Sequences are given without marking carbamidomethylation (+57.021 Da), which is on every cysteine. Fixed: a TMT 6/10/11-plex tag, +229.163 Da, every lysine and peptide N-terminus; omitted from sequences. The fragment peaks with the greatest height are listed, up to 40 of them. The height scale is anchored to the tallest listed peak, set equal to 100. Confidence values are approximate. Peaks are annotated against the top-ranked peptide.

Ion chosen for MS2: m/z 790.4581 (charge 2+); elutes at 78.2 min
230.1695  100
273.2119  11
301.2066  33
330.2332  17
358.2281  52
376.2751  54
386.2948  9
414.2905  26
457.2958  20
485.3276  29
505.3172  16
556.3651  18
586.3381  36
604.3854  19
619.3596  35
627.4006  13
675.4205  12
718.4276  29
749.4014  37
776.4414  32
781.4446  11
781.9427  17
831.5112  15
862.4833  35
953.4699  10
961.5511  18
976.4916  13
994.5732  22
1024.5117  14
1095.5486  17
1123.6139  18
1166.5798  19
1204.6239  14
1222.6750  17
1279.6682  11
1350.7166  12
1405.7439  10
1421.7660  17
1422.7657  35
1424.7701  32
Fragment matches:
ion	m/z
y1+	376.2751
y2+	505.3172
y3+	619.3596
y4+	718.4276
y5+	831.5112
y6+	994.5732
y7+	1123.6139
y8+	1222.6750
b1+	358.2281
b2+	457.2958
b3+	586.3381
b4+	749.4014
b5+	862.4833
b6+	961.5511
a1+	330.2332
parent-H2O++	781.4446
parent-NH3++	781.9427
tag ion	230.1695
Assignment: QVEYLVNEK, 0.99
Intensity explained: 58%
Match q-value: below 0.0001
Observed mass: 1578.902 Da
Order not fixed by the main ion series: none

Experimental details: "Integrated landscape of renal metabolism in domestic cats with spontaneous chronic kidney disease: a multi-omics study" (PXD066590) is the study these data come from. The biological source of the sample is Felis catus. Sample conditions: material: kidney cortex. Enzyme used for proteolysis: trypsin. Source instrument: Orbitrap Fusion Lumos.